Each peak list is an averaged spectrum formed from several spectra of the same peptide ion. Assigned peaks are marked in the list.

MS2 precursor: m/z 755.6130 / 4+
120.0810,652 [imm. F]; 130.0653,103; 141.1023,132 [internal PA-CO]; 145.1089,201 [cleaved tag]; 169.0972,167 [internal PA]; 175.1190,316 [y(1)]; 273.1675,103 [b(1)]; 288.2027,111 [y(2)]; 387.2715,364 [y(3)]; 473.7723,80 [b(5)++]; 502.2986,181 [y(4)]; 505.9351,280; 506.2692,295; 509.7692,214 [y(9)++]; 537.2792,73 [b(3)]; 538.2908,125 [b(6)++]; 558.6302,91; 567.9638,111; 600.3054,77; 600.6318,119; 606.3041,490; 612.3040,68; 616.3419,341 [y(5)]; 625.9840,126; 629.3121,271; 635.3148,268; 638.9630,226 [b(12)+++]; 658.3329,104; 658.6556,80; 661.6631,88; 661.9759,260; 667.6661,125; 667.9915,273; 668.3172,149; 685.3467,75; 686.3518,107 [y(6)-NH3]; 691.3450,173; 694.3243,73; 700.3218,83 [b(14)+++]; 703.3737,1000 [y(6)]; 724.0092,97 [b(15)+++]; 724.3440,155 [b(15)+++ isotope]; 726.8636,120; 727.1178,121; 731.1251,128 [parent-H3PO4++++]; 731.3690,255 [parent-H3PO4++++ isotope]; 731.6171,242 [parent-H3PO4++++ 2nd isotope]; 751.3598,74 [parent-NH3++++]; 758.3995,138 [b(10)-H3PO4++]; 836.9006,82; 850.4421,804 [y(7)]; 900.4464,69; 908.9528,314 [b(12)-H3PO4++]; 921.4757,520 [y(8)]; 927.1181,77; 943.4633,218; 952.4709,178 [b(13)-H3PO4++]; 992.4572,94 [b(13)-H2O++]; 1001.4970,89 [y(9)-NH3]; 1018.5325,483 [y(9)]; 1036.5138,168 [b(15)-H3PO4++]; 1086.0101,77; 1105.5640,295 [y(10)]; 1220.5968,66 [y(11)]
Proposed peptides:
1. (itraq4)-QTYHK(itraq4)ETRNS(ph)WDSPAFSNDVIR | 0.70
2. (itraq4)-QTYHK(itraq4)ET(ph)RNSWDSPAFSNDVIR | 0.25
Same sequence; the site is what is uncertain.
From protein: IQ motif and SEC7 domain-containing protein 1 (Iqsec1, Q8R0S2)
Position in protein: 501-522
Taxon: Mus musculus

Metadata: organism=Mus musculus. Peptide fragmentation: HCD.